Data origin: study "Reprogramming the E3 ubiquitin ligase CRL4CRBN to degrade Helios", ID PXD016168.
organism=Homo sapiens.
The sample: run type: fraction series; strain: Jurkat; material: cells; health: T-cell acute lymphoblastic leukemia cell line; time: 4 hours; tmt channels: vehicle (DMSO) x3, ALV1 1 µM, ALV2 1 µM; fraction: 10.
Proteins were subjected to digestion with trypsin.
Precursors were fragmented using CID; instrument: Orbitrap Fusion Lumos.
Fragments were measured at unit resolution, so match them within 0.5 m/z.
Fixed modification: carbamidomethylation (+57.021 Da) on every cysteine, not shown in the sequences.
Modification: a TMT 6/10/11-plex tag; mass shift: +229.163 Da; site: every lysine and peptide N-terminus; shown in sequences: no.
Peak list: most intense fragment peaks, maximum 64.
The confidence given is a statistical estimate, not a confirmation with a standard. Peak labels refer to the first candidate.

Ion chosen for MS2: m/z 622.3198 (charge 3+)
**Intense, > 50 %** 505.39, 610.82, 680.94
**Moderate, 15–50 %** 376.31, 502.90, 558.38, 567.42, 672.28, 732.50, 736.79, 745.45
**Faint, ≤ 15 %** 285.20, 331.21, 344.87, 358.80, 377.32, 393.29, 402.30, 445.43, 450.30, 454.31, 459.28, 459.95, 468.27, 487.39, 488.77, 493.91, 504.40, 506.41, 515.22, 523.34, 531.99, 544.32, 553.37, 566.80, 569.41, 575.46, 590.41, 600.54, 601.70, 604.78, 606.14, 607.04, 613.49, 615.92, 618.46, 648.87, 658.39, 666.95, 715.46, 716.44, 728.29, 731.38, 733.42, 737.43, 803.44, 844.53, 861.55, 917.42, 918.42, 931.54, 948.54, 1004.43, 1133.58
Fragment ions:
y1 +K: 376.31
y2 +E: 505.39
y3 +L: 618.46
y4 +N: 732.50
y5 +E: 861.55
y6 +S: 948.54
y7(2+) +N: 531.99
y8(2+) +S: 575.46
y9(2+) +F: 648.87
b2 +SH: 454.31
b3 +D: 569.41
b3(2+): 285.20
b4 +F: 716.44
b5 +S: 803.44
b5(2+): 402.30
b6 +N: 917.42
b6(2+): 459.28
b7 +S: 1004.43
b7(2+): 502.90
b8 +E: 1133.58
b8(2+): 567.42
b10(2+) +NL: 680.94
b11(2+) +E: 745.45
y2-18: 487.39
y3-18: 600.54
y4-17: 715.46
y5-17: 844.53
y6-17: 931.54
b6-18(2+): 450.30
b7-18(2+): 493.91
b8-18(2+): 558.38
b10-18(2+) or b10-17(2+): 672.28
b11-18(2+) or b11-17(2+): 736.79
y1+i: 377.32
y2+i: 506.41
y4+i: 733.42
b6+i: 918.42
Best hit: SHDFSNSENLEK [confident]
Modifications: only the fixed ones
Calculated mass: 1863.9369 Da
Precursor error: +0.4 ppm
Intensity explained: 78%
Backbone bonds with an ion: 10 of 11
Taxon: Homo sapiens
Precursor neutral mass: 1863.938 Da
Residues whose order the peaks leave open: S1-H2